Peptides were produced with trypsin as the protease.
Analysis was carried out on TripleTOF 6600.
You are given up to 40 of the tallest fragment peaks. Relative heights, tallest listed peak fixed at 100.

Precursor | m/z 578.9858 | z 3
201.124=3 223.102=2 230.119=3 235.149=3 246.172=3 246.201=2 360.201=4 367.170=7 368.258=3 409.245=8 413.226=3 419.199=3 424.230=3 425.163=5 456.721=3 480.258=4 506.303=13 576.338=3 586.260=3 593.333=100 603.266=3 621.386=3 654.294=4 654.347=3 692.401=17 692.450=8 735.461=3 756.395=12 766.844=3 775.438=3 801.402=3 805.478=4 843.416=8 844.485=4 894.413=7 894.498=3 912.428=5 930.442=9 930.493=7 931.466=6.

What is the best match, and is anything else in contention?
ASAHIIVLSSYSPYVK
Certainty: 0.99

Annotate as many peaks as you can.
LS internal 201.124; b3 230.119; y2 246.172; b4 367.170; y3 409.245; y7-H2O++ 413.226; SSYS internal 425.163; y8-H2O++ 456.721; b5 480.258; y4 506.303; b6 593.333; b7 692.401; y6 756.395; b8 805.478; y7 843.416; y8-H2O 912.428; y8 930.442

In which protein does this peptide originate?
Purple acid phosphatase (COLO4_15561, A0A1R3JMB4), residues 277 to 292.

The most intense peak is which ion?
m/z 593.333 is labelled b6, which refers to the first 6 residues (ASAHII), charge 1+.

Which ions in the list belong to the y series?
y2, y3, y4, y6, y7 and y8.